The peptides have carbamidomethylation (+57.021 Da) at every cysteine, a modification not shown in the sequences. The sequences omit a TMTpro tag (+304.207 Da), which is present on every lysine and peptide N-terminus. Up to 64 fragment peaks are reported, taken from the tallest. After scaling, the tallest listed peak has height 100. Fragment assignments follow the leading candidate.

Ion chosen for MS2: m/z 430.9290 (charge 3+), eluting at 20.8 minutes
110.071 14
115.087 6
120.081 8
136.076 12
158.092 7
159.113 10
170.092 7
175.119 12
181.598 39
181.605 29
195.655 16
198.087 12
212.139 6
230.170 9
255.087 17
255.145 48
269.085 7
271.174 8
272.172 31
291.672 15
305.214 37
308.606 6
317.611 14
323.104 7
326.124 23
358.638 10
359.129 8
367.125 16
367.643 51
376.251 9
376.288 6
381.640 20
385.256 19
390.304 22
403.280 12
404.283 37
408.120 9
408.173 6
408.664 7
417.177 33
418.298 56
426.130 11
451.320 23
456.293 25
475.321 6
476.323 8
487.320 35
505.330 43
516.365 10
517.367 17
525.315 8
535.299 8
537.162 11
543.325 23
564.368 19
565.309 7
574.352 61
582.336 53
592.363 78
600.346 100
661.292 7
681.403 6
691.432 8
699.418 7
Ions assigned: y6 at 600.346 | b3 at 592.363 | b3-H2O at 574.352 | b1 at 418.298 | y6-H2O at 582.336 | y2-NH3 at 255.145 | b2 at 505.330 | cleaved tag at 305.214 | b2-H2O at 487.320 | y2 at 272.172 | y4 at 456.293 | y5 at 543.325 | a1 at 390.304 | y3 at 385.256 | a3 at 564.368 | y6-H2O^2+ at 291.672 | y1 at 175.119 | b4 at 691.432 | y5-H2O at 525.315 | y7 at 699.418 | y1-NH3 at 158.092 | y7-H2O at 681.403
Call: ISSVGSALPR [0.99]
Modifications: only the fixed ones; Molecular formula: C50[13C]7H100N14[15N]2O17; Error: +1.8 ppm; Intensity explained: 55%; Bonds covered: 9 of 9; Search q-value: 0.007; Source protein: Type 2 phosphatidylinositol 4,5-bisphosphate 4-phosphatase (Pip4p2, Q9CZX7); Location: 180-189; Species: Mus musculus; Observed mass: 1289.765 Da

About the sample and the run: This sample is of Mus musculus origin. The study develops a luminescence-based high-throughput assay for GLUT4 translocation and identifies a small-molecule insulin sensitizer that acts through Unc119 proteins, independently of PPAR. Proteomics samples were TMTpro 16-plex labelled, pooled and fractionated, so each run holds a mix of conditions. Experimental condition: multiplex: pooled TMTpro-16plex channels of mixed experimental conditions. Enzyme: trypsin. Acquired on Orbitrap Eclipse with HCD.